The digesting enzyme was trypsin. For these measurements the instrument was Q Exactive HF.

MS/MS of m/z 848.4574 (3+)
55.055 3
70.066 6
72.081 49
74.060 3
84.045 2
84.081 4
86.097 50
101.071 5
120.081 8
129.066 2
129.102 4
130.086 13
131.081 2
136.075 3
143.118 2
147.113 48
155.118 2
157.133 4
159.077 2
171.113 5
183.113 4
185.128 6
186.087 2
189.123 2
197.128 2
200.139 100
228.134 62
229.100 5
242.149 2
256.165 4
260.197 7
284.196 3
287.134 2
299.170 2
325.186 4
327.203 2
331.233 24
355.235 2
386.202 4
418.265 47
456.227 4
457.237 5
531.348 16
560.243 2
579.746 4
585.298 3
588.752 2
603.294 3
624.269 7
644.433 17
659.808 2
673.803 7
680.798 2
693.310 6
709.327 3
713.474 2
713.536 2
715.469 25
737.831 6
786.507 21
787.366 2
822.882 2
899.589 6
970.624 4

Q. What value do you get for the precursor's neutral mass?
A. Evaluating 3 × (m/z − 1.00728) gives 2542.350 Da.

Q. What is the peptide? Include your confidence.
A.
1. NIPMFNDDIQGTGAVALAALLSAIK - 0.99

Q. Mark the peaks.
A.
- 200.139: a2
- 228.134: b2
- 86.097: immonium L/I
- 72.081: immonium V
- 147.113: y1
- 418.265: y4
- 715.469: y7
- 331.233: y3
- 786.507: y8
- 644.433: y6
- 531.348: y5
- 130.086: y1-NH3
- 120.081: immonium F
- 260.197: y2
- 185.128: int. AL
- 70.066: immonium P
- 899.589: y9
- 229.100: int. PM
- 171.113: int. AV
- 101.071: immonium Q
- 456.227: b4
- 129.102: y1-H2O
- 84.081: immonium K-NH3
- 256.165: int. ALA
- 325.186: b3
- 157.133: int. AL-CO
- 970.624: y10
- 74.060: y1++
- 284.196: int. VAL
- 603.294: b5
- 143.118: int. AV-CO
- 287.134: int. QGT
- 299.170: int. IQG
- 327.203: int. ALAA
- 242.149: int. IQ
- 84.045: immonium Q-NH3
- 131.081: int. GT-CO
- 129.066: int. GA
- 186.087: int. QG
- 355.235: int. AVAL
- 159.077: int. GT

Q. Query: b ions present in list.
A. b2, b3, b4 and b5.

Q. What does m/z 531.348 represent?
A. m/z 531.348 represents y5, namely the last 5 residues (LSAIK), charge 1+.

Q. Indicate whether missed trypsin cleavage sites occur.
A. None.

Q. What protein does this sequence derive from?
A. Malic enzyme (CNAG_06638, J9VNX0), residues 313 to 337.